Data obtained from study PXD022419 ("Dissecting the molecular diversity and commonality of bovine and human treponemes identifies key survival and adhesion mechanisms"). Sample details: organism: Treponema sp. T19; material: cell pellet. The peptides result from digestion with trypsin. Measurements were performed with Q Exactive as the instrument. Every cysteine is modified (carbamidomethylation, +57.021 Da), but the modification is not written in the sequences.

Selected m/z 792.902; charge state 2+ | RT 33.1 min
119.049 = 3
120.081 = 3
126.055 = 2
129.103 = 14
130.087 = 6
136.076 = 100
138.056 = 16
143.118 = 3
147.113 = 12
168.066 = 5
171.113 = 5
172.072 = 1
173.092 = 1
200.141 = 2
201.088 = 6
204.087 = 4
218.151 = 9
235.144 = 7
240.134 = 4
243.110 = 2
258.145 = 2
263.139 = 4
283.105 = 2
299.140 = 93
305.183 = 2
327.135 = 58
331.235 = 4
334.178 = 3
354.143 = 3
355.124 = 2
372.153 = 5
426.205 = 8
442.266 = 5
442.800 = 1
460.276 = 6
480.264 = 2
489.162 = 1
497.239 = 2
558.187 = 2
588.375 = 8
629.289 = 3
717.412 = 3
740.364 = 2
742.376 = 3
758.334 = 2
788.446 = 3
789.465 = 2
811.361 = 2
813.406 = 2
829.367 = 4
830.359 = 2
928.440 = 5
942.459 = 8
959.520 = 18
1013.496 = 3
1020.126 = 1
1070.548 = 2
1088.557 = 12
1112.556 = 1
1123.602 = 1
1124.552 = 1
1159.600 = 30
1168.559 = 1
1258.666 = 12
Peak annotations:
* 147.11 = y1
* 218.15 = y2
* 331.24 = y3
* 460.28 = y4
* 588.38 = y5
* 717.41 = y6
* 788.45 = y7
* 959.52 = y9
* 480.26 = y9++
* 1088.56 = y10
* 1159.60 = y11
* 1258.67 = y12
* 327.14 = b2
* 426.21 = b3
* 497.24 = b4
* 129.10 = y1-H2O
* 130.09 = y1-NH3
* 200.14 = y2-H2O
* 442.27 = y4-H2O
* 1070.55 = y10-H2O
* 299.14 = a2
* 143.12 = internal-VA-CO
* 171.11 = internal-VA
* 172.07 = internal-GN
* 173.09 = internal-AE-CO
* 201.09 = internal-AE
* 235.14 = internal-YV-CO
* 240.13 = internal-EK-H2O
* 243.11 = internal-GNA
* 258.15 = internal-EK
* 263.14 = internal-YV
* 334.18 = internal-YVA
* 372.15 = internal-AEGN
* 136.08 = imm Y
Peptide candidates:
  YYVAEGNAEKELAK [0.99]
Elemental formula: C71H109N17O24; Calculated mass: 1583.7831 Da; Share of listed intensity explained: 83%; Backbone bonds with an ion: 11 of 13; Protein match: Nitroreductase domain-containing protein (HMPREF9195_00928, A0AA87NMA9); Location: 47-60; Precursor neutral mass: 1583.789 Da